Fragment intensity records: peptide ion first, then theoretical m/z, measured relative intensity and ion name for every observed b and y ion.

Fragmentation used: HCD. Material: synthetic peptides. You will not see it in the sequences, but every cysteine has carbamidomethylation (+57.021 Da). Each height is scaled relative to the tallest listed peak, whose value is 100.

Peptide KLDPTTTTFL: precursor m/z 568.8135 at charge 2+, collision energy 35
<peaks>
132.10: 76 (y1)
242.19: 5 (b2)
278.16: 2 (b5^2+)
279.17: 100 (y2)
357.21: 46 (b3)
380.22: 3 (y3)
454.27: 2 (b4)
555.31: 18 (b5)
656.36: 20 (b6)
757.41: 18 (b7)
780.41: 2 (y7)
858.46: 49 (b8)
1005.53: 15 (b9)
</peaks>

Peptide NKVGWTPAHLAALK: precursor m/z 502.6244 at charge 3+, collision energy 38
<peaks>
147.11: 54 (y1)
243.15: 42 (b2)
260.20: 21 (y2)
326.71: 27 (y6^2+)
331.23: 15 (y3)
342.21: 35 (b3)
362.23: 6 (y7^2+)
399.24: 5 (b4)
402.27: 39 (y4)
410.76: 46 (y8^2+)
461.28: 19 (y9^2+)
496.26: 7 (b9^2+)
515.36: 36 (y5)
554.32: 2 (y10^2+)
582.83: 5 (y11^2+)
585.31: 8 (b5)
588.32: 4 (b11^2+)
652.41: 40 (y6)
686.36: 8 (b6)
723.45: 24 (y7)
820.50: 100 (y8)
854.45: 4 (b8)
921.55: 20 (y9)
991.51: 2 (b9)
1164.65: 4 (y11)
</peaks>

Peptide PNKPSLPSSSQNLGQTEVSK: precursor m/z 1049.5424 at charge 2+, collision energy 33
<peaks>
147.11: 3 (y1)
212.10: 76 (b2)
234.14: 26 (y2)
333.21: 16 (y3)
340.20: 90 (b3)
437.25: 9 (b4)
462.26: 11 (y4)
524.28: 8 (b5)
563.30: 20 (y5)
637.37: 78 (b6)
691.36: 7 (y6)
731.36: 17 (y14^2+)
748.38: 39 (y7)
768.39: 3 (b15^2+)
787.90: 3 (y15^2+)
821.45: 3 (b8)
861.47: 16 (y8)
879.95: 28 (y17^2+)
883.44: 11 (b17^2+)
908.48: 6 (b9)
932.97: 8 (b18^2+)
943.99: 40 (y18^2+)
975.51: 15 (y9)
976.49: 8 (b19^2+)
995.52: 3 (b10)
1001.02: 9 (y19^2+)
1103.57: 7 (y10)
1190.60: 12 (y11)
1237.62: 6 (b12)
1277.63: 10 (y12)
1350.70: 10 (b13)
1364.67: 7 (y13)
1461.72: 100 (y14)
1535.78: 3 (b15)
1574.80: 7 (y15)
1661.83: 6 (y16)
1758.89: 24 (y17)
</peaks>

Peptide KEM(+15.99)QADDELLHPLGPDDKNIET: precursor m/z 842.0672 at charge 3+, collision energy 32
<peaks>
120.07: 21 (y1)
249.11: 12 (y2)
258.14: 12 (b2)
362.19: 9 (y3)
482.19: 9 (b8^2+)
538.73: 9 (b9^2+)
595.27: 38 (b10^2+)
599.80: 19 (y11^2+)
604.33: 7 (y5)
663.80: 100 (b11^2+)
668.33: 18 (y12^2+)
712.33: 28 (b12^2+)
719.30: 16 (b6)
768.87: 35 (b13^2+)
797.38: 38 (b14^2+)
834.33: 28 (b7)
845.91: 9 (b15^2+)
903.42: 40 (b16^2+)
931.44: 15 (y8)
960.94: 68 (b17^2+)
963.37: 38 (b8)
988.46: 26 (y9)
996.48: 9 (y18^2+)
1024.98: 31 (b18^2+)
1076.46: 44 (b9)
1082.00: 10 (b19^2+)
1189.54: 97 (b10)
1198.59: 65 (y11)
1326.60: 25 (b11)
</peaks>

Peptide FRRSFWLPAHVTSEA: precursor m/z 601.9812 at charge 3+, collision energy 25
<peaks>
219.10: 11 (y2)
306.13: 16 (y3)
407.18: 21 (y4)
497.27: 15 (b7^2+)
506.25: 6 (y5)
545.80: 3 (b8^2+)
581.32: 53 (b9^2+)
643.30: 3 (y6)
649.85: 100 (b10^2+)
699.38: 73 (b11^2+)
749.91: 19 (b12^2+)
793.42: 10 (b13^2+)
811.39: 6 (y8)
857.94: 6 (b14^2+)
</peaks>

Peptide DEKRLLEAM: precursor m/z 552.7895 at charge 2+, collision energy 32
<peaks>
150.06: 100 (y1)
221.10: 49 (y2)
245.08: 12 (b2)
350.14: 6 (y3)
378.22: 8 (b6^2+)
430.75: 19 (y7^2+)
442.75: 25 (b7^2+)
478.26: 33 (b8^2+)
495.28: 34 (y8^2+)
529.27: 15 (b4)
642.36: 16 (b5)
732.41: 19 (y6)
755.44: 39 (b6)
860.50: 22 (y7)
884.48: 78 (b7)
955.52: 38 (b8)
</peaks>

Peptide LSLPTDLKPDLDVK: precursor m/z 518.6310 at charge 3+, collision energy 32
<peaks>
147.11: 20 (y1)
201.12: 26 (b2)
246.18: 52 (y2)
343.69: 2 (y6^2+)
361.21: 2 (y3)
464.28: 4 (y8^2+)
474.29: 9 (y4)
512.31: 1 (b5)
521.79: 5 (y9^2+)
572.32: 13 (y10^2+)
589.32: 1 (y5)
620.84: 100 (y11^2+)
627.33: 1 (b6)
677.38: 18 (y12^2+)
686.37: 38 (y6)
720.90: 14 (y13^2+)
814.47: 9 (y7)
927.55: 6 (y8)
1042.58: 6 (y9)
1143.63: 5 (y10)
1240.68: 5 (y11)
</peaks>